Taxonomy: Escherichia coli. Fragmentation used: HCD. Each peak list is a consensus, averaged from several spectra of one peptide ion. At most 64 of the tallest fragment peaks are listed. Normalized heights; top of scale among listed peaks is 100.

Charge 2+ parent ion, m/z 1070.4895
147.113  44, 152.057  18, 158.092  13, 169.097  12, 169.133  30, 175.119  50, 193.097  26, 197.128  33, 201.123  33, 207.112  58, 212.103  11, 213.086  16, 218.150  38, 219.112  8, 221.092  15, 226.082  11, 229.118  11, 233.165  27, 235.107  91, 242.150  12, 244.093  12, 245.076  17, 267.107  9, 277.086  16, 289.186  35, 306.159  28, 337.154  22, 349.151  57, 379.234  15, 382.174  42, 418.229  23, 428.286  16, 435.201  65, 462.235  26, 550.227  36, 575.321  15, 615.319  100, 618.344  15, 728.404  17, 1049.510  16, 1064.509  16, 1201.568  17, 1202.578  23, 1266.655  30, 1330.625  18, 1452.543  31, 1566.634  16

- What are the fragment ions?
  y1 = 147.113, y2 = 218.150, y3 = 289.186, y4 = 418.229, y6 = 618.344, y10 = 1064.509, y11 = 1201.568, b2 = 235.107, b3 = 382.174, y2-NH3 = 201.123, a2 = 207.112, y11 13C = 1202.578

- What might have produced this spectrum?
  YAFIDEAEHSTEESLEAAK - almost certain, 99%

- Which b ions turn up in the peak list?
  b2 and b3.

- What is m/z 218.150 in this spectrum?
  What appears at m/z 218.150 is y2, namely the last 2 residues (AK), charge 1+.

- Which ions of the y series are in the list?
  y1, y2, y3, y4, y6, y10 and y11.